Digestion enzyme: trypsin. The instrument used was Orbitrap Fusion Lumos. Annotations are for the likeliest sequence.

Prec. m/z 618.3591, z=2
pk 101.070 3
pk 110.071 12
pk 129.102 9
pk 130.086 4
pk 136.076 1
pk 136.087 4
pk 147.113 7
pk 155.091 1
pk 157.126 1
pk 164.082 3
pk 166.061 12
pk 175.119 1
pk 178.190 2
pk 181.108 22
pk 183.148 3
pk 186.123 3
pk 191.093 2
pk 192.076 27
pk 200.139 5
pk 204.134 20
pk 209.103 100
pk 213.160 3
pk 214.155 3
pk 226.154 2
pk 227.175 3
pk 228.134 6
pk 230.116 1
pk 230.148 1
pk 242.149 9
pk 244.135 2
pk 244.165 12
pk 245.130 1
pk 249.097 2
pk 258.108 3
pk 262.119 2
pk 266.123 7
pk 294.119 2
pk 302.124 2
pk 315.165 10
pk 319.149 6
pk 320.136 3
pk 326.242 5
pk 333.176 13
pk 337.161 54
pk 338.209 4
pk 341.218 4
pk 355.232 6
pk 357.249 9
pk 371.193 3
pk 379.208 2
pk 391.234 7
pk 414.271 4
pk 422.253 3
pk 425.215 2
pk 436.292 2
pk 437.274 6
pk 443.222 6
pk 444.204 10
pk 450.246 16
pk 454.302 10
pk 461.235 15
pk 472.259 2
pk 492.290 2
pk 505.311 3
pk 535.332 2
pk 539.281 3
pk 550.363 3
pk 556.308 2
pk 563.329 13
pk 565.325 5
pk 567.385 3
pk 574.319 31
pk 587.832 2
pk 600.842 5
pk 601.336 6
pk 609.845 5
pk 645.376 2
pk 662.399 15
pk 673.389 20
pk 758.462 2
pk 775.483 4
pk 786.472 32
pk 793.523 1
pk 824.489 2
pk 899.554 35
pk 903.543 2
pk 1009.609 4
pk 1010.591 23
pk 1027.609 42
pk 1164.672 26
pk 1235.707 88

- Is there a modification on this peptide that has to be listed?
  No reportable modification.

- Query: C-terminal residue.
  The residue is lysine (K).

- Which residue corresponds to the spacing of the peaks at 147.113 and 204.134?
  Observed difference: 57.021. Matching residue: glycine (G). Residue mass: 57.021.

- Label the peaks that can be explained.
  imm Q: 101.070
imm H: 110.071
y1-H2O: 129.102
y1-NH3: 130.086
y1: 147.113
a2: 181.108
y2-H2O: 186.123
b2-H2O: 191.093
y2: 204.134
b2: 209.103
LV internal: 213.160
QI-CO internal: 214.155
IL internal: 227.175
QI internal: 242.149
QE internal: 258.108
HQ internal: 266.123
y3-H2O: 315.165
b3-H2O: 319.149
b3-NH3: 320.136
ILV internal: 326.242
y3: 333.176
b3: 337.161
VLQ internal: 341.218
QIL internal: 355.232
LQE internal: 371.193
HQI internal: 379.208
a4: 422.253
y4-H2O: 443.222
y4-NH3: 444.204
b4: 450.246
QILV internal: 454.302
y4: 461.235
HQIL internal: 492.290
a5: 535.332
y5-H2O: 556.308
b5: 563.329
y5: 574.319
prec-NH3++: 609.845
b6-NH3: 645.376
b6: 662.399
y6: 673.389
b7-NH3: 758.462
b7: 775.483
y7: 786.472
y8: 899.554
b8: 903.543
y9-H2O: 1009.609
y9-NH3: 1010.591
y9: 1027.609
y10: 1164.672
prec: 1235.707

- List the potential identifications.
  AHQILVLQEGK, 99%